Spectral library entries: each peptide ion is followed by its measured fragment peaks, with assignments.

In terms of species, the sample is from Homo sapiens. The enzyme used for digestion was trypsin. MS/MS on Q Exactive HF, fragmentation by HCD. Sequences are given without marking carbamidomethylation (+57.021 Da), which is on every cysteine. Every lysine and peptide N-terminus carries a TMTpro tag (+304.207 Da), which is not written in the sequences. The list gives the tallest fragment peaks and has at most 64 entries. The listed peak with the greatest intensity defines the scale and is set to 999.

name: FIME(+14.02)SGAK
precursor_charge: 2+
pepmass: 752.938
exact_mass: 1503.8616
mz: [173.150, 179.170, 226.119, 230.171, 232.178, 233.181, 248.194, 251.204, 305.215, 323.226, 327.166, 388.288, 404.284, 418.299, 424.288, 437.250, 451.321, 452.284, 465.247, 512.294, 522.358, 537.373, 538.352, 550.389, 565.368, 579.380, 600.314, 628.310, 630.390, 651.438, 666.412, 696.409, 711.436, 713.400, 741.395, 764.522, 785.393, 809.471, 839.467, 854.478, 865.569, 898.494, 926.500, 940.511, 965.516, 967.565, 983.521, 1026.560, 1053.596, 1054.572, 1072.576, 1121.591, 1200.657, 1272.699, 1275.712, 1276.697, 1314.730, 1326.716, 1332.746, 1343.740, 1344.742, 1348.760, 1349.756, 1350.758]
intensity: [85, 84, 41, 412, 37, 340, 43, 35, 422, 35, 31, 96, 40, 56, 323, 37, 621, 999, 139, 31, 140, 150, 160, 58, 600, 293, 49, 162, 32, 125, 362, 434, 35, 52, 251, 126, 30, 235, 274, 216, 35, 34, 142, 287, 39, 107, 121, 50, 174, 160, 40, 32, 95, 46, 67, 35, 36, 48, 48, 428, 545, 34, 441, 660]
label: [null, null, null, null, null, null, null, null, "whole tag", null, null, null, null, null, "a1", null, "y1", "b1", null, null, "y2", "a2", null, null, "b2", "y3", null, null, null, null, "y4", "b3", null, null, null, null, null, "y5", "b4", null, null, null, "b5", "y6", "b6-H2O", null, "b6", null, "y7", null, null, null, null, null, null, null, null, null, null, null, null, null, null, null]
Assignment confidence: probable

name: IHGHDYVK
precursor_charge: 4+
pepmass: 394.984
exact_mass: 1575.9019
mz: [102.055, 110.072, 115.087, 119.049, 120.081, 136.076, 167.093, 172.072, 173.149, 175.119, 179.170, 195.088, 195.656, 207.124, 207.643, 208.651, 213.829, 230.170, 233.181, 235.119, 248.194, 250.484, 251.103, 253.093, 272.136, 275.078, 287.098, 288.826, 289.162, 292.104, 299.640, 304.212, 305.215, 310.115, 322.241, 323.225, 327.846, 333.850, 347.236, 348.165, 348.220, 361.225, 375.223, 376.251, 388.289, 390.304, 418.299, 420.241, 423.732, 432.736, 447.174, 450.317, 451.320, 461.211, 461.315, 500.268, 521.288, 527.364, 550.394, 555.358, 598.270, 612.379, 695.324, 704.330]
intensity: [46, 607, 31, 46, 216, 820, 102, 39, 44, 72, 37, 83, 59, 37, 38, 39, 51, 86, 57, 49, 36, 36, 49, 115, 56, 37, 55, 64, 289, 49, 45, 39, 873, 163, 73, 30, 31, 100, 212, 49, 52, 367, 170, 62, 47, 148, 408, 37, 102, 834, 111, 30, 999, 91, 85, 62, 51, 59, 115, 192, 52, 193, 238, 48]
label: [null, "Imm-H", null, null, null, "Imm-Y", "HG-CO internal", null, null, null, null, "HG internal", null, null, null, null, null, null, null, null, null, "b4+++", null, "HD internal", null, null, null, "b5+++", null, null, null, null, "whole tag", "GHD internal", null, null, null, null, null, null, null, null, "b4++", null, null, "a1", "b1", null, "b5-H2O++", "b5++", "HGHD internal", null, "y1", null, null, null, null, "a2", "y2", "b2", null, "b3", null, null]
Assignment confidence: secure

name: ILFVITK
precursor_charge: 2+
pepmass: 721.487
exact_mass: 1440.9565
mz: [110.072, 120.081, 136.076, 173.150, 179.170, 230.171, 232.177, 233.167, 233.181, 248.194, 261.160, 304.212, 304.230, 305.215, 323.225, 360.229, 376.289, 388.289, 390.304, 397.251, 404.284, 418.299, 451.321, 465.336, 496.341, 503.350, 503.389, 531.384, 551.355, 552.369, 552.419, 564.405, 578.421, 595.407, 623.402, 647.442, 650.458, 665.453, 678.452, 749.527, 764.449, 764.522, 777.521, 862.611, 864.520, 869.551, 878.559, 890.606, 895.521, 911.592, 991.653, 1009.664, 1024.676, 1137.755, 1210.788, 1212.804, 1263.819, 1269.829, 1280.827, 1281.826, 1284.836, 1285.844, 1286.847, 1287.846]
intensity: [20, 57, 18, 37, 23, 347, 48, 17, 115, 34, 68, 19, 44, 421, 20, 68, 25, 54, 455, 25, 64, 999, 394, 32, 22, 23, 34, 573, 29, 520, 20, 21, 25, 17, 20, 24, 97, 455, 576, 72, 20, 219, 526, 28, 30, 26, 17, 253, 28, 226, 80, 22, 249, 23, 25, 47, 17, 26, 80, 162, 75, 89, 348, 383]
label: [null, "Imm-F", null, null, null, null, null, "LF-CO internal", null, null, "LF internal", null, null, "whole tag", null, "LFV internal", null, null, "a1", null, null, "b1", "y1", null, null, null, "a2", "b2", null, "y2", null, null, null, null, null, "y3-H2O", "a3", "y3", "b3", "a4", null, "y4", "b4", "a5", null, null, null, "b5", null, "y5", "b6", null, "y6", null, null, null, null, null, null, null, null, null, null, null]
Assignment confidence: probable
Competing matches: LIFVLTK (outside chance)